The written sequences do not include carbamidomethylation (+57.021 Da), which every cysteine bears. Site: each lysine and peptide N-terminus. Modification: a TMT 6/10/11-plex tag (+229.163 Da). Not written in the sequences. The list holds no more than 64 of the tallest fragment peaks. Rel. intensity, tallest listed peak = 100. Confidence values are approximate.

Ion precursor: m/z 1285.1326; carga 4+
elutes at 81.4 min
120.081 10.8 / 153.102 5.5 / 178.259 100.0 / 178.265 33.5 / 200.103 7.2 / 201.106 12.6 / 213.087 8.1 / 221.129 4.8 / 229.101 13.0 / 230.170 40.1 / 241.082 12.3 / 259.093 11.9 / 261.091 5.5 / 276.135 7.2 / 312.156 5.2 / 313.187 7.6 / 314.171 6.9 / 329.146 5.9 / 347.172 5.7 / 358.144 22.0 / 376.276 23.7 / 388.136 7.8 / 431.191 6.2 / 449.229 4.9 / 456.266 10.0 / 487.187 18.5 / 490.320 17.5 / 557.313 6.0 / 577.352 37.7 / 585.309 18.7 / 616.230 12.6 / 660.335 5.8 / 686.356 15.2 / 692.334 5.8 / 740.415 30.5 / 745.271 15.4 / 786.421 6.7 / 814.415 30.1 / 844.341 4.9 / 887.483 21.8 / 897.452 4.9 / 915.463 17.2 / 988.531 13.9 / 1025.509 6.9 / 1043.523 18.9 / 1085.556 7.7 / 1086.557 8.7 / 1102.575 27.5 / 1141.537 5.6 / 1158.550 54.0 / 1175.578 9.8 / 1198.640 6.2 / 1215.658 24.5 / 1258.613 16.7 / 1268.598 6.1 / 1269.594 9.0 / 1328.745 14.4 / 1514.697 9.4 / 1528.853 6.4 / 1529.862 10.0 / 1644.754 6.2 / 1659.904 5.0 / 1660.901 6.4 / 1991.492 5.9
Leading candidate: PEETQTQDQPMEEEEVETFAFQAEIAQLMSLIINTFYSNK
Match confidence: 90%
Alternative assignments: none
Mods: only the fixed ones
Chemical formula: C221[13C]8H352N50[15N]2O77S2
Precursor error: +2.6 ppm
Matched intensity: 75%
Bonds covered: 19 of 39
Measured neutral mass: 5136.501 Da
Stretches of unproven order: P1-E2, Q9-M11, E12-L28, S30-L31
Assigned peaks: 120.081 -> Imm-F; 200.103 -> internal QA; 201.106 -> internal PM-28; 229.101 -> internal PM; 230.170 -> intact tag; 241.082 -> internal EE-18; 259.093 -> internal EE; 261.091 -> internal ME; 276.135 -> internal FQ; 313.187 -> internal IAQ; 314.171 -> internal AEI; 329.146 -> internal QAE; 347.172 -> internal AFQ; 358.144 -> internal PME; 376.276 -> y1; 388.136 -> internal EEE; 456.266 -> b2; 487.187 -> internal PMEE; 490.320 -> y2; 557.313 -> a3; 577.352 -> y3; 585.309 -> b3; 616.230 -> internal PMEEE; 686.356 -> b4; 740.415 -> y4; 745.271 -> internal PMEEEE; 786.421 -> a5; 814.415 -> b5; 887.483 -> y5; 897.452 -> b6-18; 915.463 -> b6; 988.531 -> y6; 1025.509 -> b7-18; 1043.523 -> b7; 1085.556 -> y7-17; 1086.557 -> y7-17 iso1; 1102.575 -> y7; 1158.550 -> b8; 1198.640 -> y8-17; 1215.658 -> y8; 1268.598 -> b9-18; 1269.594 -> b9-18 iso1; 1328.745 -> y9; 1514.697 -> b11; 1528.853 -> y11; 1529.862 -> y11 iso1; 1659.904 -> y12; 1660.901 -> y12 iso1

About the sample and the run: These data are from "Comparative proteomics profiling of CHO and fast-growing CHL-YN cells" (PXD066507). Source organism: Cricetulus griseus. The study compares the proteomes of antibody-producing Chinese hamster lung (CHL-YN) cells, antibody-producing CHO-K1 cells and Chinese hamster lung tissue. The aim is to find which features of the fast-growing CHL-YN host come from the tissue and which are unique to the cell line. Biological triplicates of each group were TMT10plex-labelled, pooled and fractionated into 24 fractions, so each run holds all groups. Sample details: tmt channels: CHO-K1-IgG cells, CHL-YN-IgG cells, lung tissue (triplicates); fraction: 24. Protease for the digest: trypsin. For these measurements the instrument was Orbitrap Fusion Lumos and fragmentation was done by HCD.